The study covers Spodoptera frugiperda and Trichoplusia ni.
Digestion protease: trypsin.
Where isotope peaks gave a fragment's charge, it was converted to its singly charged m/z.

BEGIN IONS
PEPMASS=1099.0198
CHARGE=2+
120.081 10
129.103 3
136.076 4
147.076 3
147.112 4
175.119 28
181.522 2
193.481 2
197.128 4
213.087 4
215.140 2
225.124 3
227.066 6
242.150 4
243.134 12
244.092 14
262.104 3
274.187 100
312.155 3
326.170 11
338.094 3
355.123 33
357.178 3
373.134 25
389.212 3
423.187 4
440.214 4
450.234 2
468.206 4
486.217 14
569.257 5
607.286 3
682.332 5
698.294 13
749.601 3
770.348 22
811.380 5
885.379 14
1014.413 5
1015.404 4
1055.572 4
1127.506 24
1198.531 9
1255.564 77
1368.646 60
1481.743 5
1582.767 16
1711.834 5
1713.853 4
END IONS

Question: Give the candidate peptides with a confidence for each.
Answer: EDQLETILGALEDYSMDVR
Conf.: 99%

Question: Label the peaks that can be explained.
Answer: 274.19 y2, 1255.56 y11, 1368.65 y12, 355.12 b3-H2O, 175.12 y1, 373.13 b3, 1127.51 y9, 770.35 y6, 1582.77 y14, 486.22 b4, 885.38 y7, 244.09 internal DQ, 698.29 b6-H2O, 243.13 internal LE, 1198.53 y10, 227.07 b2-H2O, 811.38 b7-H2O, 1711.83 y15, 1481.74 y13, 1014.41 y8, 242.15 internal QL, 468.21 b4-H2O, 136.08 Imm-Y, 197.13 internal TI-H2O, 225.12 internal LE-H2O, 357.18 internal DQL, 389.21 y3, 607.29 y5, 215.14 internal TI

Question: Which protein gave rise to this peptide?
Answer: SFRICE_020427 (SFRICE_020427, A0A2H1WH17, Spodoptera frugiperda), residues 505 to 523; the same sequence is also encoded elsewhere (other genes: 2).

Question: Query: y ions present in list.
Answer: y1, y2, y3, y5, y6, y7, y8, y9, y10, y11, y12, y13, y14 and y15.

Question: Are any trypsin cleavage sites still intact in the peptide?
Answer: None.